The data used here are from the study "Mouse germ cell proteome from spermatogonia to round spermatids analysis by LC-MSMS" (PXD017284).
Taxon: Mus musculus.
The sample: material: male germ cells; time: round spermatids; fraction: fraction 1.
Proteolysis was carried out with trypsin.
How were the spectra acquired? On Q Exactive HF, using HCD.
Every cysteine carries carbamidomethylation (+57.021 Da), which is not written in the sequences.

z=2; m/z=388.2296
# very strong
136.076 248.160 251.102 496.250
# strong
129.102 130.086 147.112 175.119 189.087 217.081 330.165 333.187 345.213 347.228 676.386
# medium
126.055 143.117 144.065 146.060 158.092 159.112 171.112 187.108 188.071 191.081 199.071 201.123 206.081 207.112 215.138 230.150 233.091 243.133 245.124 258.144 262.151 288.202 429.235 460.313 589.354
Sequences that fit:
#1 VSEIVTK, confident
Molecular formula: C34H62N8O12
Calculated monoisotopic mass: 774.4487 Da
Intensity explained: 35%
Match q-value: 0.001
Neutral mass: 774.445 Da
Ion assignments: 147.11 y1, 248.16 y2, 347.23 y3, 460.31 y4, 589.35 y5, 676.39 y6, 187.11 b2, 429.24 b4, 129.10 y1-H2O, 130.09 y1-NH3, 230.15 y2-H2O, 159.11 a2, 330.17 SEI internal